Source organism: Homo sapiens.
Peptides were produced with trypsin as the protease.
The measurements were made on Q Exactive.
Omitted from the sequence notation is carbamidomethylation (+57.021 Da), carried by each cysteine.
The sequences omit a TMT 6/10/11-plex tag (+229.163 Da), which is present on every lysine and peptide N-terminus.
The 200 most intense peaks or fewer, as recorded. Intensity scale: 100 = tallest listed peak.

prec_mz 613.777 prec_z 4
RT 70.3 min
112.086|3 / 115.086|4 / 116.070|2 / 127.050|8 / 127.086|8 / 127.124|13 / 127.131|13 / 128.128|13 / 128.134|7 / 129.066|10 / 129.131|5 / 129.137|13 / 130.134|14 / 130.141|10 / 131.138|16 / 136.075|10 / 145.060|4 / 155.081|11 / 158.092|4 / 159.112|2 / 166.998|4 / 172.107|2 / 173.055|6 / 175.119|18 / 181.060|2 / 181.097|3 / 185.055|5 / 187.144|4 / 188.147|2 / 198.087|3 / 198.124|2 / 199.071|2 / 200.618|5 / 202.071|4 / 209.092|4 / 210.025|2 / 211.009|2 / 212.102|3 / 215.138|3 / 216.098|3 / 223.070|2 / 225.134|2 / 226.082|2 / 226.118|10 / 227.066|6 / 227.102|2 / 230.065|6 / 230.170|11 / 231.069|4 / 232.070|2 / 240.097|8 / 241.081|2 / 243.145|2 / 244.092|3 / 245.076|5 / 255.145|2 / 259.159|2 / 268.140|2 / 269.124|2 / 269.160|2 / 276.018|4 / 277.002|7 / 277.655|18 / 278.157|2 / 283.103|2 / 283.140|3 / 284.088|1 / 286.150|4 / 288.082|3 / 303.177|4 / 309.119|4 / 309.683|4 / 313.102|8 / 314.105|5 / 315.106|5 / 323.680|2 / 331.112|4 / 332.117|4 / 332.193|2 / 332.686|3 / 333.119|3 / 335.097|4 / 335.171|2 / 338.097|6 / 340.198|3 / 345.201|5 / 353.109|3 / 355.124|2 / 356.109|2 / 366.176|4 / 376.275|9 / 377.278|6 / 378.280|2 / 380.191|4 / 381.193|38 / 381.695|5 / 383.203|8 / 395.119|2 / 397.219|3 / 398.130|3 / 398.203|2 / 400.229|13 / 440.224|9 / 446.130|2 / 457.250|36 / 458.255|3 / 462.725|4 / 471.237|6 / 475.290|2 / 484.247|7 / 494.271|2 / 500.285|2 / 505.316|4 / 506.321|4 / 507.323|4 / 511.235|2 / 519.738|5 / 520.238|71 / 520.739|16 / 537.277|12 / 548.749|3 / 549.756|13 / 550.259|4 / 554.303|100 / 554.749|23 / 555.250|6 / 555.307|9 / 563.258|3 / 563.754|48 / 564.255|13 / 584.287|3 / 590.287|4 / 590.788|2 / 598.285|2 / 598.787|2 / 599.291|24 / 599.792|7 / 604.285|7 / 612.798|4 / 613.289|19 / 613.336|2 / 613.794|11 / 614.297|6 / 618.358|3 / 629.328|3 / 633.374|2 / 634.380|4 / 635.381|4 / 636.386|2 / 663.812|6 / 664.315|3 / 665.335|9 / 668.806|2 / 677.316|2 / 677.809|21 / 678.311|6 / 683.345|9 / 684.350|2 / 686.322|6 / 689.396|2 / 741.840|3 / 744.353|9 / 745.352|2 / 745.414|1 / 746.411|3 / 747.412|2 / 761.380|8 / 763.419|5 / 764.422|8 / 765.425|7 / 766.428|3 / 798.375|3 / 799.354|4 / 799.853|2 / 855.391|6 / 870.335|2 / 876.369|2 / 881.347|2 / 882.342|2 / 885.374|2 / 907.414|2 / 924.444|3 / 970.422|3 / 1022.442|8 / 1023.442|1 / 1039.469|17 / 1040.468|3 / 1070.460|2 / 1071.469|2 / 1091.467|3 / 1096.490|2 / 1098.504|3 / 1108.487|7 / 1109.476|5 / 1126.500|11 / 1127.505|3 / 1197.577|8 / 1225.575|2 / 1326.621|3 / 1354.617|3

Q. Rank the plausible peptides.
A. MREDYDSVEQDGDEPGPQR [0.99]

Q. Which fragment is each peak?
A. 554.30 is y5 | 520.24 is b6^2 | 563.75 is b7^2 | 381.19 is b4^2 | 457.25 is y4 | 554.75 is b7-H2O^2 | 677.81 is b9^2 | 277.66 is y5^2 | 175.12 is y1 | 1039.47 is b6 | 520.74 is b6^2 isotope | 131.14 is reporter | 130.13 is reporter | 564.26 is b7^2 isotope | 128.13 is reporter | 400.23 is y3 | 127.13 is reporter | 129.14 is reporter | 127.12 is reporter | 537.28 is y5-NH3 | 1126.50 is b7 | 155.08 is int. PG | 230.17 is intact tag | 130.14 is reporter | 136.08 is immonium Y | 226.12 is int. PQ | 665.34 is y6-H2O | 744.35 is b4-NH3 | 555.31 is y5 isotope | 683.35 is y6 | 440.22 is y4-NH3 | 383.20 is y3-NH3 | 1197.58 is a8 | 127.09 is int. PG-CO | 761.38 is b4 | 1022.44 is b6-NH3 | 128.13 is reporter | 1108.49 is b7-H2O | 604.29 is b8-H2O^2 | 173.06 is int. DG | 555.25 is b7-H2O^2 isotope | 678.31 is b9^2 isotope | 227.07 is int. ED-H2O | 855.39 is y8 | 381.70 is b4^2 isotope | 129.13 is reporter | 1109.48 is b7-NH3 | 245.08 is int. ED | 200.62 is y3^2 | 286.15 is y2-NH3 | 462.73 is b5^2 | 145.06 is int. DG-CO | 380.19 is int. PGPQ | 799.35 is b11^2 | 303.18 is y2 | 209.09 is int. EP-H2O | 158.09 is y1-NH3 | 1040.47 is b6 isotope | 112.09 is immonium R-NH3 | 970.42 is y9 | 798.38 is y7 | 1098.50 is a7 | 1354.62 is b9 | 288.08 is int. DGD | 244.09 is int. QD | 1326.62 is a9 | 283.14 is int. GPQ | 1127.51 is b7 isotope | 458.26 is y4 isotope | 741.84 is b10^2 | 618.36 is a3 | 924.44 is b5 | 216.10 is int. QD-CO | 629.33 is b3-NH3 | 799.85 is b11^2 isotope | 1225.58 is b8 | 511.24 is b6-H2O^2 | 227.10 is int. EP | 278.16 is y5^2 isotope | 668.81 is b9-H2O^2 | 745.35 is b4-NH3 isotope | 907.41 is b5-NH3 | 323.68 is b3^2 | 259.16 is b2^2 | 876.37 is b13-H2O^2 | 885.37 is b13^2 | 198.12 is int. PQ-CO | 500.29 is b2-NH3 | 684.35 is y6 isotope | 1023.44 is b6-NH3 isotope

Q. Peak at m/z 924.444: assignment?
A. The ion at m/z 924.444 is b5, corresponding to the first 5 residues (MREDY), charge 1+.

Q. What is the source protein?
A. RNA-binding protein 8A (RBM8A, Q9Y5S9), residues 50 to 68.